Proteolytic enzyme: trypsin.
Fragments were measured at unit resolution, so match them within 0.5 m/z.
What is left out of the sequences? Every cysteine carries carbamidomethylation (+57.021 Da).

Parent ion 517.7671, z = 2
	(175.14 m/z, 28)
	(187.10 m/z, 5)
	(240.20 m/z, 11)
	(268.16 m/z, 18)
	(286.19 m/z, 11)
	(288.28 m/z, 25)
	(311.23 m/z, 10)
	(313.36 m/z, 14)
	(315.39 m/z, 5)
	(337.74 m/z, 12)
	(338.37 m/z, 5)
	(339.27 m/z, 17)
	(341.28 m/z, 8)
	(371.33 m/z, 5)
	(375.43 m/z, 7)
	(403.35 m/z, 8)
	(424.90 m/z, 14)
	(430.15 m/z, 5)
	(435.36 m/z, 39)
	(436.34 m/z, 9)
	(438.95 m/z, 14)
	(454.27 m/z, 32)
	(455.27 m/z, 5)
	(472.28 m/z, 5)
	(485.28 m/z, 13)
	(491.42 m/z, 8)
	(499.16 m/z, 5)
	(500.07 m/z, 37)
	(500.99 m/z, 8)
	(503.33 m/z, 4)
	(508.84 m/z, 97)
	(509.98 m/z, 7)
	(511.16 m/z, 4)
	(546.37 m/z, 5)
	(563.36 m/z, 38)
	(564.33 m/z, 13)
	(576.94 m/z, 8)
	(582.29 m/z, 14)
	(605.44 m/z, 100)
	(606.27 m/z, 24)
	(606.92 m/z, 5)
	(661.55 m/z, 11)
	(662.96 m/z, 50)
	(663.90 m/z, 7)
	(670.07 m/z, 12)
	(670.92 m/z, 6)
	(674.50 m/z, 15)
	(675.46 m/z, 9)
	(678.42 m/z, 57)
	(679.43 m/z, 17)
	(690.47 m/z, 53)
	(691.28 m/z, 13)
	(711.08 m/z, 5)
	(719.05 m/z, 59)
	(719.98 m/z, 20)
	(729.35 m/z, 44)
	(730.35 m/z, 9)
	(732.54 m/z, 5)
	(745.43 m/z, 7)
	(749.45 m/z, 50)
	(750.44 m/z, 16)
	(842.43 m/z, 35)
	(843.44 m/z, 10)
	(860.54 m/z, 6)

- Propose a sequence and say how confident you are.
  * EGVADQFIR (99%)

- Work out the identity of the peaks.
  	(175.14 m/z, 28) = y1
	(187.10 m/z, 5) = b2
	(240.20 m/z, 11) = unknown
	(268.16 m/z, 18) = b3-18
	(286.19 m/z, 11) = b3
	(288.28 m/z, 25) = y2
	(311.23 m/z, 10) = unknown
	(313.36 m/z, 14) = unknown
	(315.39 m/z, 5) = unknown
	(337.74 m/z, 12) = unknown
	(338.37 m/z, 5) = unknown
	(339.27 m/z, 17) = b4-18
	(341.28 m/z, 8) = unknown
	(371.33 m/z, 5) = unknown
	(375.43 m/z, 7) = y6^2
	(403.35 m/z, 8) = unknown
	(424.90 m/z, 14) = y7^2
	(430.15 m/z, 5) = unknown
	(435.36 m/z, 39) = y3
	(436.34 m/z, 9) = y3 isotope
	(438.95 m/z, 14) = unknown
	(454.27 m/z, 32) = b5-18
	(455.27 m/z, 5) = unknown
	(472.28 m/z, 5) = b5
	(485.28 m/z, 13) = unknown
	(491.42 m/z, 8) = unknown
	(499.16 m/z, 5) = unknown
	(500.07 m/z, 37) = unknown
	(500.99 m/z, 8) = unknown
	(503.33 m/z, 4) = unknown
	(508.84 m/z, 97) = p-18^2
	(509.98 m/z, 7) = unknown
	(511.16 m/z, 4) = unknown
	(546.37 m/z, 5) = y4-17
	(563.36 m/z, 38) = y4
	(564.33 m/z, 13) = y4 isotope
	(576.94 m/z, 8) = unknown
	(582.29 m/z, 14) = b6-18
	(605.44 m/z, 100) = unknown
	(606.27 m/z, 24) = unknown
	(606.92 m/z, 5) = unknown
	(661.55 m/z, 11) = unknown
	(662.96 m/z, 50) = unknown
	(663.90 m/z, 7) = unknown
	(670.07 m/z, 12) = unknown
	(670.92 m/z, 6) = unknown
	(674.50 m/z, 15) = unknown
	(675.46 m/z, 9) = unknown
	(678.42 m/z, 57) = y5
	(679.43 m/z, 17) = y5 isotope
	(690.47 m/z, 53) = unknown
	(691.28 m/z, 13) = unknown
	(711.08 m/z, 5) = unknown
	(719.05 m/z, 59) = unknown
	(719.98 m/z, 20) = unknown
	(729.35 m/z, 44) = b7-18
	(730.35 m/z, 9) = unknown
	(732.54 m/z, 5) = unknown
	(745.43 m/z, 7) = unknown
	(749.45 m/z, 50) = y6
	(750.44 m/z, 16) = y6 isotope
	(842.43 m/z, 35) = b8-18
	(843.44 m/z, 10) = unknown
	(860.54 m/z, 6) = b8

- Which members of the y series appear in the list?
  y1, y2, y3, y4, y5, y6 and y7.

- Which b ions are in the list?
  b2, b3, b5 and b8.